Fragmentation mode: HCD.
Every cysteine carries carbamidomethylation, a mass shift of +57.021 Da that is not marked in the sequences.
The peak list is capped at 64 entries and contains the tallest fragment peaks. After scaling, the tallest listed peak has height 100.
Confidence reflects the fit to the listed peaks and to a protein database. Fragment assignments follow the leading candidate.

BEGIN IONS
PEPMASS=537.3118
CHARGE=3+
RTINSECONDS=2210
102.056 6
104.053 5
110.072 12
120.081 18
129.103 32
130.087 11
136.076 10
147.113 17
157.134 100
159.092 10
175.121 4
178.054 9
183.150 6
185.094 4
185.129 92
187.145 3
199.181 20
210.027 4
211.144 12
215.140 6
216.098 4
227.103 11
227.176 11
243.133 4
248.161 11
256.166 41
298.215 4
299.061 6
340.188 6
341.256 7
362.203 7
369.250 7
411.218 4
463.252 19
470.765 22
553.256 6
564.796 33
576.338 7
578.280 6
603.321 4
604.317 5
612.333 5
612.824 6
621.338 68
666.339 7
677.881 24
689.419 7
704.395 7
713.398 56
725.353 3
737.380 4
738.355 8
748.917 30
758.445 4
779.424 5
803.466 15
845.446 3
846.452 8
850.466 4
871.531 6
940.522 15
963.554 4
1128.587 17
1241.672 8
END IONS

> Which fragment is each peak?
  147.113 y1 +K
  248.161 y2 +T
  362.203 y3 +N
  463.252 y4 +T
  576.338 y5 +I
  689.419 y6 +L
  803.466 y7 +N
  940.522 y8 +H
  470.765 y8++
  1128.587 y10 +GM
  564.796 y10++
  1241.672 y11 +L
  621.338 y11++
  677.881 y12++ +I
  713.398 y13++ +A
  748.917 y14++ +A
  185.129 b2 +LA
  256.166 b3 +A
  369.250 b4 +I
  129.103 y1-H2O
  130.087 y1-NH3
  612.333 y11-H2O++
  612.824 y11-NH3++
  704.395 y13-H2O++
  157.134 a2
  341.256 a4
  187.145 internal-IT-CO
  199.181 internal-IL-CO
  215.140 internal-IT
  216.098 internal-TN
  227.176 internal-IL
  298.215 internal-AIL
  104.053 imm M
  110.072 imm H

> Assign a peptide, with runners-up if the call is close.
LAAILGMHNLITNTK (0.99)

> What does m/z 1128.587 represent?
That peak, m/z 1128.587, is y10: the last 10 residues (GMHNLITNTK), charge 1+.

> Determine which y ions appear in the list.
y1, y2, y3, y4, y5, y6, y7, y8, y10, y11, y12, y13 and y14.